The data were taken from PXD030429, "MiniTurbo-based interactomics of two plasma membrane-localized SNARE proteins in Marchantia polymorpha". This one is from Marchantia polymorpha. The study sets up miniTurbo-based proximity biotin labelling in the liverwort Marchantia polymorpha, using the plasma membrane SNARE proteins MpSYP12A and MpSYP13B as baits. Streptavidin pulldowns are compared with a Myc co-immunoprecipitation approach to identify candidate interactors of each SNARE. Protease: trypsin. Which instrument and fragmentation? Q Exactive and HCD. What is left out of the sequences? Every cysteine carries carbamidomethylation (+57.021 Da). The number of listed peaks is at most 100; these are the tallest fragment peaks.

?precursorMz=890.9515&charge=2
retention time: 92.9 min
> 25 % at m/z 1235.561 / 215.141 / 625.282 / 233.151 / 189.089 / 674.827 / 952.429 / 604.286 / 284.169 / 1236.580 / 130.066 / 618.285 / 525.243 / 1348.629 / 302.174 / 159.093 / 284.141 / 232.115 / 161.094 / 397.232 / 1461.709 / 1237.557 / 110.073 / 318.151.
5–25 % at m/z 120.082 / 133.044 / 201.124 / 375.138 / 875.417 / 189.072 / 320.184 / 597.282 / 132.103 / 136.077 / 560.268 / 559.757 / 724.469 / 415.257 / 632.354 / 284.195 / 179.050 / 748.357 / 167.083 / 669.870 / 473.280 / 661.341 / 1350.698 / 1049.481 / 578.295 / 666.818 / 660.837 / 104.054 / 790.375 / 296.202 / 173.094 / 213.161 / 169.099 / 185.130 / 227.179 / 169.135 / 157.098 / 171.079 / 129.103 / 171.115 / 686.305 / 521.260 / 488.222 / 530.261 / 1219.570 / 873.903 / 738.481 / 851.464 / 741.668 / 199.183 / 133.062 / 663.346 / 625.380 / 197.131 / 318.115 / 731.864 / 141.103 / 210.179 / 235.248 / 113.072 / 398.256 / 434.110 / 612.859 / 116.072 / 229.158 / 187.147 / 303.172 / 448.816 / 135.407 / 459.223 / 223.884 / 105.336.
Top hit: CVDLHPTEPWILSTL, 0.99
Mods: only the fixed ones
Formula: C81H125N19O24S
Mass error: +1.1 ppm
Intensity explained: 36%
Backbone bonds with an ion: 10 of 14
Precursor neutral mass: 1779.888 Da
Order taken from the database: C1-D3, P6-E8
Explained peaks:
* 110.073 = imm H
* 132.103 = y1
* 133.044 = a1
* 159.093 = imm W
* 215.141 = y2-H2O
* 232.115 = a2
* 233.151 = y2
* 302.174 = y3-H2O
* 320.184 = y3
* 375.138 = b3
* 415.257 = y4-H2O
* 488.222 = b4
* 525.243 = b9^2
* 618.285 = b10^2
* 625.282 = b5
* 674.827 = b11^2
* 952.429 = b8
* 1049.481 = b9
* 1235.561 = b10